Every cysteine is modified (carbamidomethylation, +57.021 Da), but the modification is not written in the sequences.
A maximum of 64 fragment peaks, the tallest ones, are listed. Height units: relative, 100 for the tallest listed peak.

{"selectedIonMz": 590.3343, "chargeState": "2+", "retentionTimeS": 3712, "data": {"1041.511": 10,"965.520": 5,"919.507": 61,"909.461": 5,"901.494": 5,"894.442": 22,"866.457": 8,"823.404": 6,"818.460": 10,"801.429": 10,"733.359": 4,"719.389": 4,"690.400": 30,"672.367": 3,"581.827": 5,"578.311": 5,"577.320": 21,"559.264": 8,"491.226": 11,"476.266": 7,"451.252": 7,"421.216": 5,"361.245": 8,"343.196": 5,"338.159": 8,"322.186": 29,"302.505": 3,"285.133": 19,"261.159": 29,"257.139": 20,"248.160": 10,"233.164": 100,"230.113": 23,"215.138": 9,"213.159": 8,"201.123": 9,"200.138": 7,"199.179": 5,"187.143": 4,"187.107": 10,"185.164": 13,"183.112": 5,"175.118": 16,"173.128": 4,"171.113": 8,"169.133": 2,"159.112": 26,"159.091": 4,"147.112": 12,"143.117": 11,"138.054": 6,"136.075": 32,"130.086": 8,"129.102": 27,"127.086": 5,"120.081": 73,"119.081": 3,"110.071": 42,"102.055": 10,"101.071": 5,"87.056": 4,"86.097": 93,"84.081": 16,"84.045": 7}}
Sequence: FITQITDITK
ID confidence: very strong
Competing matches: nothing close
Elemental formula: C54H90N12O17
Calculated mass: 1178.6547 Da
Share of listed intensity explained: 58%
Bond coverage: 8 of 9
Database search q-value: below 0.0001
Precursor neutral mass: 1178.654 Da
Marked peaks:
- y1, 147.112
- y2, 248.160
- y3, 361.245
- y4, 476.266
- y5, 577.320
- y6, 690.400
- y7, 818.460
- y8, 919.507
- b2, 261.159
- y1-H2O, 129.102
- y1-NH3, 130.086
- y8-H2O, 901.494
- y8-H2O^2, 451.252
- a2, 233.164
- internal IT-CO, 187.143
- internal IT, 215.138
- internal TQ, 230.113
- internal ITQ, 343.196
- immonium Q-NH3, 84.045
- immonium K-NH3, 84.081
- immonium L/I, 86.097
- immonium Q, 101.071
- immonium F, 120.081

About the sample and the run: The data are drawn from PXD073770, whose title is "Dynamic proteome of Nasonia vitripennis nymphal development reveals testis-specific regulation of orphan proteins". Sampled organism(s): Nasonia vitripennis. Proteolytic enzyme: trypsin. Run on Q Exactive HF.